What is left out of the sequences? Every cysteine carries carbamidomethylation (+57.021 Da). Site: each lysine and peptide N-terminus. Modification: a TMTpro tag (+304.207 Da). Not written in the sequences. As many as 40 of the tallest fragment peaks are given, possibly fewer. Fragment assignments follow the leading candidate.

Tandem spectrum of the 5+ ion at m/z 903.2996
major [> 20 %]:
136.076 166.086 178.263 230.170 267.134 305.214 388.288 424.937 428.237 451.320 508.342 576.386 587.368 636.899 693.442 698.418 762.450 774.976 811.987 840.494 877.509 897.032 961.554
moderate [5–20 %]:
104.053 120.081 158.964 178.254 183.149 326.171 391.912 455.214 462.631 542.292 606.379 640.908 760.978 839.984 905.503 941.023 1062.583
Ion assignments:
451.320 y1
508.342 y2
587.368 b5^2+
391.912 b5^3+
636.899 b6^2+
424.937 b6^3+
693.442 b7^2+
462.631 b7^3+
774.976 b8^2+
840.494 b9^2+
897.032 b10^2+
961.554 b11^2+
326.171 internal-PID
455.214 internal-EPID
104.053 M immonium
120.081 F immonium
136.076 Y immonium
305.214 intact tag
What it could be: {"KHGLEVIYMIEPIDEYCVQQLKEFEGK": "90%"}
Modified residues: only the fixed ones
Precursor mass error: +0.6 ppm
Bonds covered: 9 of 26
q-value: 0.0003
From protein: Heat shock protein HSP 90-alpha (Hsp90aa1, P07901)
Taxon: Mus musculus
Measured neutral mass: 4511.462 Da
Order not shown by the fragments: K1-E5, P12-E25

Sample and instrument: Origin (species): Mus musculus. Conditions of this sample: material: heart. Digestion of the proteins employed trypsin. Instrument = Orbitrap Fusion Lumos; fragmentation = HCD.